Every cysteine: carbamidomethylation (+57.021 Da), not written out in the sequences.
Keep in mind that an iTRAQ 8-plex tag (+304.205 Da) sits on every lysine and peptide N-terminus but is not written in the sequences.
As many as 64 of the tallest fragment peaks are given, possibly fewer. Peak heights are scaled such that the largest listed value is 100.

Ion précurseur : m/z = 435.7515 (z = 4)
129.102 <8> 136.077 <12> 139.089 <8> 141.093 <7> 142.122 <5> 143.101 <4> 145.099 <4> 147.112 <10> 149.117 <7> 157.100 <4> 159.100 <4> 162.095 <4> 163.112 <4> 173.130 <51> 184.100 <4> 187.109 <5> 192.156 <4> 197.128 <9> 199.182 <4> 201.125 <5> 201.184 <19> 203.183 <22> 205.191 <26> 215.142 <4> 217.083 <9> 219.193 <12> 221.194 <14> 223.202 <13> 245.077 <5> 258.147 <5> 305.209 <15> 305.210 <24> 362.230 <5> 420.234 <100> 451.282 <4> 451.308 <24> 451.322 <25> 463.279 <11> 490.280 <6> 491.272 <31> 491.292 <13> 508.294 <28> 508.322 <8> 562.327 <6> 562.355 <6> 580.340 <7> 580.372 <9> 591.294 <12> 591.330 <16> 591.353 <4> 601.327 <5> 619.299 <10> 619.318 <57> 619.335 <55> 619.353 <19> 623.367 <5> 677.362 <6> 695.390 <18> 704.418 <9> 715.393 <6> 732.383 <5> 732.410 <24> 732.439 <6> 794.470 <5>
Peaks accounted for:
- b_1+, 420.234
- b_3+, 619.335
- b_2+, 491.272
- y_1+, 451.322
- b_4+, 732.410
- y_3+, 695.390
- a_3+, 591.330
- a_2+, 463.279
- y_2+, 580.372
- b_4-NH3+, 715.393
- y_2-H2O+, 562.355
- b_3-H2O+, 601.327
- y_4+, 794.470
Ranking:
1. DAQLITVDEK: firm, 99%
Modifications: only the fixed ones; Formula: C62[13C]14H130N18[15N]2O25; Precursor mass error: -9.0 ppm; Explained intensity: 35%; Observed mass: 1738.977 Da; Residues whose order the peaks leave open: I5-T6

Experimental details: Taxonomy: Felis catus. Sample details: time: 7 days post-infection. Proteins were subjected to digestion with trypsin. Source instrument: TripleTOF 5600.